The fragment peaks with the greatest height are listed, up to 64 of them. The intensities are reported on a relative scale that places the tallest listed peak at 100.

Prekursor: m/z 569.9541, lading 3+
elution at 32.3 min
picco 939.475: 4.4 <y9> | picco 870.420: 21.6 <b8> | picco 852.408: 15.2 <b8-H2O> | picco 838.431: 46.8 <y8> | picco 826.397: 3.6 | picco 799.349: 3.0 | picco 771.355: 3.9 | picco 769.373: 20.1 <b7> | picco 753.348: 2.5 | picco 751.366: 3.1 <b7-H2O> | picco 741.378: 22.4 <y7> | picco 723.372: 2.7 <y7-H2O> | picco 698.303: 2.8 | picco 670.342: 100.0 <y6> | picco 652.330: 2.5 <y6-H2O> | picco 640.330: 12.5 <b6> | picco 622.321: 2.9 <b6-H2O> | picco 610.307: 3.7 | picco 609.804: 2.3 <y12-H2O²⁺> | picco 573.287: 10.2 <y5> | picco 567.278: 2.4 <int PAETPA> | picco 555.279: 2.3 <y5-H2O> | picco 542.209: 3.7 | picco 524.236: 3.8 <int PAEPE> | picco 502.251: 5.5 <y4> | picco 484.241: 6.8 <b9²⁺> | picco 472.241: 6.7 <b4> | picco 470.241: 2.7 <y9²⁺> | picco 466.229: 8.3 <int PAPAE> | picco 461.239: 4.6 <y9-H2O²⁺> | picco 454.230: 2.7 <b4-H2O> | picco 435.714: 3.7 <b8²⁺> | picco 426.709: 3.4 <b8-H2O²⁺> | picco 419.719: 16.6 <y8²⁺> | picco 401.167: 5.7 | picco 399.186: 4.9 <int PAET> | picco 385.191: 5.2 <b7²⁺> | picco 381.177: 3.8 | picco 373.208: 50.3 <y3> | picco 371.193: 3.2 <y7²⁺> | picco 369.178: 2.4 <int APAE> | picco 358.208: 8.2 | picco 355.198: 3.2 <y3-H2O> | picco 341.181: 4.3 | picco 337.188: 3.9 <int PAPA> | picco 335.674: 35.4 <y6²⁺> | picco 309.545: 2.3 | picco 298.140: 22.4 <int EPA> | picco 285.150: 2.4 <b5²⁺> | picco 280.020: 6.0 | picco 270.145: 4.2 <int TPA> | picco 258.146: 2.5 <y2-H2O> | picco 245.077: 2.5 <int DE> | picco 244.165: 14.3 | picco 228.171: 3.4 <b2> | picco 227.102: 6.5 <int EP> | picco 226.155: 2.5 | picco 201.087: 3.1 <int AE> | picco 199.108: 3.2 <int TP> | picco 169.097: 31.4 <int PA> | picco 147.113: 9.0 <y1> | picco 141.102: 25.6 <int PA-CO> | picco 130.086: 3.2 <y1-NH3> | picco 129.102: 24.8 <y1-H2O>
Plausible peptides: {"VKDEPAETPAPAEPEK": 0.99}
Calculated monoisotopic mass: 1706.8363 Da; Backbone bonds with an ion: 12 of 15; Observed mass: 1706.840 Da; Residues whose order the peaks leave open: V1-K2, D3-E4, P14-E15

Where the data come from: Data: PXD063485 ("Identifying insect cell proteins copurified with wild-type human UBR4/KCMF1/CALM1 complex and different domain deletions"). Source organism: Trichoplusia ni. Sample details: strain: High Five cells; material: purified recombinant human UBR4/KCMF1/CALM1 complex with copurified insect proteins; extract: HisTrap affinity and size-exclusion purification. The proteins were cleaved with trypsin. Instrument: Orbitrap Exploris 480 (fragmentation by HCD).